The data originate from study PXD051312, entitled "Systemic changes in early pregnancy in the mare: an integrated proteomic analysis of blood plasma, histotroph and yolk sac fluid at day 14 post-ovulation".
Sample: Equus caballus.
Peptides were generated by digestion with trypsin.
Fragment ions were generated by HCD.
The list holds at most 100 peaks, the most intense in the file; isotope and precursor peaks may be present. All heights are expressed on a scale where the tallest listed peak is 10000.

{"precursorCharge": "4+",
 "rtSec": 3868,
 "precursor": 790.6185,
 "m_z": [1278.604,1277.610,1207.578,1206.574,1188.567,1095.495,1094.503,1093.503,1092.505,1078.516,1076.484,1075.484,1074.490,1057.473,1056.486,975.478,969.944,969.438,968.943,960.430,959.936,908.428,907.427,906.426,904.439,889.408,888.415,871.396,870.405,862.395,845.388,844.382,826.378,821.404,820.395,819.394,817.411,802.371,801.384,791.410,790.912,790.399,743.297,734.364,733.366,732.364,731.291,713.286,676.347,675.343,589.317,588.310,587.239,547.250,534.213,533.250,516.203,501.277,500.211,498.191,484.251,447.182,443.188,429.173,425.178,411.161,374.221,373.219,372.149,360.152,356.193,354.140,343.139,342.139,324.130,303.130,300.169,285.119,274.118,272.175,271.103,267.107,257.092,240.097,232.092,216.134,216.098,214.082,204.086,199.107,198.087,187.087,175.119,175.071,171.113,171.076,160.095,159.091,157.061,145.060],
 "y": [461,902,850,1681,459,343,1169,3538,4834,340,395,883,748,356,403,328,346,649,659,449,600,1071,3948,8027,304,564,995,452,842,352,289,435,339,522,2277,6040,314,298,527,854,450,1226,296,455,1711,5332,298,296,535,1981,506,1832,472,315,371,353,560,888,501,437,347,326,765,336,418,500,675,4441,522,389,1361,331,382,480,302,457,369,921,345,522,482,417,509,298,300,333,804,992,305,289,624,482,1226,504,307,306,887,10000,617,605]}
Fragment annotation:
145.060: internal GS
157.061: internal SS-H2O
159.091: Imm-W
160.095: Imm-W M+1
171.113: internal PT-CO
175.071: internal SS
175.119: y1
198.087: b3-H2O
199.107: internal PT
214.082: internal GSS-H2O
216.098: b3
216.134: internal SK
232.092: internal GSS
272.175: internal WI-CO
274.118: internal WS
285.119: b4-H2O
300.169: internal WI
303.130: b4
342.139: b5-H2O
356.193: y3-NH3
360.152: b5
373.219: y3
374.221: y3 M+1
443.188: b6-H2O
484.251: y4-NH3
500.211: b7-H2O
501.277: y4
547.250: b12²⁺
587.239: b8-H2O
588.310: y5
589.317: y5 M+1
675.343: y6
676.347: y6 M+1
732.364: y7
733.366: y7 M+1
734.364: y7 M+2
801.384: y8-H2O
802.371: y8-NH3
819.394: y8
820.395: y8 M+1
821.404: y8 M+2
862.395: b20²⁺
888.415: y9-H2O
906.426: y9
907.427: y9 M+1
908.428: y9 M+2
968.943: b23-H2O²⁺
969.438: b23-H2O²⁺ M+1
969.944: b23-H2O²⁺ M+2
1074.490: y10-H2O
1075.484: b12-H2O
1076.484: b12-H2O M+1
1092.505: y10
1093.503: y10 M+1
1094.503: y10 M+2
1188.567: b13-H2O
1206.574: b13
1207.578: b13 M+1
1277.610: b14
1278.604: b14 M+1
Ranking:
- AGSSGTGSSSKWIAGSSGTGSGSIWSSGSSQPTR [near certain, 99%]
Formula: C129H203N41O52; Precursor error: -1.6 ppm; Cleavages seen: 16 of 33; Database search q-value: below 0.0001; Observed mass: 3158.445 Da